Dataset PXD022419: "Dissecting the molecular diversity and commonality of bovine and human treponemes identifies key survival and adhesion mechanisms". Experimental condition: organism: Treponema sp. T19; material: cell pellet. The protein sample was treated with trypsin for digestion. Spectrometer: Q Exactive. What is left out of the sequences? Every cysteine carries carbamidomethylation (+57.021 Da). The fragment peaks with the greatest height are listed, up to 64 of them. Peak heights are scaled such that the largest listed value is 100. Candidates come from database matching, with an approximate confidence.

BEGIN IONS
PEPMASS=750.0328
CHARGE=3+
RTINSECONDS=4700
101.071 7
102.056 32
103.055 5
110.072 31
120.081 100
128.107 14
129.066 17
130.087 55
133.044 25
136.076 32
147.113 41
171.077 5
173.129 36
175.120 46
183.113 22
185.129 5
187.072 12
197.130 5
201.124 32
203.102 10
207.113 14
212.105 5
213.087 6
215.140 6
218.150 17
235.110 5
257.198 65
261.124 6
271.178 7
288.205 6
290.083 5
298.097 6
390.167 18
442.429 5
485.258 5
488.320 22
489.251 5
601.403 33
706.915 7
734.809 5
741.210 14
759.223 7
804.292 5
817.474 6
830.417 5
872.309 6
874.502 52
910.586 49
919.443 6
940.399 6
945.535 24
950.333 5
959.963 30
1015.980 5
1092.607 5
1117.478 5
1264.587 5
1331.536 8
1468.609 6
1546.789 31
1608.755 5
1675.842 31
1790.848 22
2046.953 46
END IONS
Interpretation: VTEGADEPFTSFAGSEITVIR with a sodium ion in place of a proton (+21.982 Da); the site is not settled
Certainty: 90%
Protein match: Phosphate/phosphite/phosphonate ABC transporter, periplasmic binding protein (HMPREF9195_00024, A0AA87TFY4); Protein positions: 255-275; Precursor neutral mass: 2247.077 Da
Annotated peaks: y1 +R at 175.120, y2 +I at 288.205, y4 +TV at 488.320, y5 +I at 601.403, y7 +SE at 817.474, y8 +G at 874.502, y9 +A at 945.535, y10 +F at 1092.607, y15 at 1675.842, y16 +D at 1790.848, y18^2+ +GA at 959.963, b2 +VT at 201.124, y2-17 at 271.178, y19-17^2+ at 1015.980, b2-18 at 183.113, a2 at 173.129, internal GA-28 at 101.071, internal GA at 129.066, internal EG at 187.072, internal IT-18 at 197.130, internal SF-28 at 207.113, internal IT at 215.140, internal SF at 235.110, Imm-E at 102.056, Imm-F at 120.081